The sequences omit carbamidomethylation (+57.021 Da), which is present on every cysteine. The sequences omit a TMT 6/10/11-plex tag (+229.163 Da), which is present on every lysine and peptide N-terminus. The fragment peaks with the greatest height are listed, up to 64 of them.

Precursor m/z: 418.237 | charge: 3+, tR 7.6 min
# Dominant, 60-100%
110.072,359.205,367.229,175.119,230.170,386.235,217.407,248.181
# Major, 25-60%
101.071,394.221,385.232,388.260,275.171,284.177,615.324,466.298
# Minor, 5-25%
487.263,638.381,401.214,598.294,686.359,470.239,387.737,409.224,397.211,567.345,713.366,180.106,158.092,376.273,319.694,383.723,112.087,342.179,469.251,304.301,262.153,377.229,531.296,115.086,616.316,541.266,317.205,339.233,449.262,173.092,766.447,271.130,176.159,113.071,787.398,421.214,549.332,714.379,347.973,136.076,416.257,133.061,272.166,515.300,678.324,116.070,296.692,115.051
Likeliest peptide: HVTAQQPSR, 99%
Mods: only the fixed ones
Molecular formula: C50[13C]4H90N17[15N]O16
Calculated monoisotopic mass: 1251.6887 Da
Intensity explained: 59%
Organism: Rattus norvegicus
Residues the ladder does not order: none
Marked peaks: [(101.07, "Q immonium"), (110.07, "H immonium"), (112.09, "R-17 immonium"), (158.09, "y1-17"), (173.09, "internal TA"), (175.12, "y1"), (180.11, "y3^2"), (230.17, "tag ion"), (262.15, "y2"), (275.17, "b3-18^2"), (284.18, "b3^2"), (319.69, "b4^2"), (339.23, "a1"), (342.18, "y3-17"), (359.21, "y3"), (367.23, "b1"), (383.72, "b5^2"), (466.30, "b2"), (469.25, "y4-18"), (470.24, "y4-17"), (487.26, "y4"), (549.33, "b3-18"), (567.35, "b3"), (598.29, "y5-17"), (615.32, "y5"), (638.38, "b4"), (686.36, "y6"), (766.45, "b5")]

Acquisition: The sample comes from Rattus norvegicus. Experimental condition: material: adenohypophysis; multiplexed conditions: negative control and GnRH (gonadorelin) treated. Protease: trypsin. The instrument was Q Exactive HF, and the fragmentation method was HCD.